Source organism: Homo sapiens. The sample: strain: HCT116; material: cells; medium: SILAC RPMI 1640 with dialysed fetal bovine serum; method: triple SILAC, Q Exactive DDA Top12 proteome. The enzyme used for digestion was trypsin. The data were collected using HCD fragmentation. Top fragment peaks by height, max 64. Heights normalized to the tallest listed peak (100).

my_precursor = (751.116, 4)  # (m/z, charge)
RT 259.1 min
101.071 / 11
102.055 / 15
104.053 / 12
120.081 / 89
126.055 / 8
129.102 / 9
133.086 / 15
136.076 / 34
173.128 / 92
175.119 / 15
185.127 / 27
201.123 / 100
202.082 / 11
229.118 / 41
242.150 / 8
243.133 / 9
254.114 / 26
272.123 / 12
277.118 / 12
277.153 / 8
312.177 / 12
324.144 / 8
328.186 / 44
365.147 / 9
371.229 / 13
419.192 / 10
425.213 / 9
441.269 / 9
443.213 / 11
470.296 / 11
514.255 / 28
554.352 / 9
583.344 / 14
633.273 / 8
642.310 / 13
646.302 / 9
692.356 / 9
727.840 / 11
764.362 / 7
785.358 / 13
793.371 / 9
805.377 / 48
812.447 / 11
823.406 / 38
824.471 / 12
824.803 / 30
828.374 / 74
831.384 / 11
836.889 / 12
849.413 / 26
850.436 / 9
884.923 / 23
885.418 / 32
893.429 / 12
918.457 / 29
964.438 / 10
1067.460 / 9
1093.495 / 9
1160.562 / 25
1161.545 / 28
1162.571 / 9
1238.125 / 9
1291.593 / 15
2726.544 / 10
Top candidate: SLLGVFEEDATAISNYMNQLYQAMHR (confidence 90%)
Formula: C131H201N35O42S2; Calculated mass: 3000.4110 Da; Intensity explained: 61%; Bonds covered: 16 of 25; Protein's organism: Homo sapiens; Precursor neutral mass: 3000.435 Da; Residues whose order the peaks leave open: S1-L2, L3-G4, F6-T11, S14-N15, N18-Q19
Fragment assignments:
101.071,imm Q
102.055,imm E
104.053,imm M
120.081,imm F
136.076,imm Y
173.128,a2
175.119,y1
185.127,AI internal
201.123,b2
202.082,SN internal
242.150,QL internal
277.118,FE internal
277.153,LY internal
312.177,y2
365.147,SNY internal
371.229,b4
443.213,y3
470.296,b5
514.255,y4
642.310,y5
646.302,y10^2
727.840,y11^2
805.377,y6
828.374,y13^2
884.923,y14^2
885.418,y14^2 isotope
918.457,y7
1160.562,y9
1162.571,b11
1291.593,y10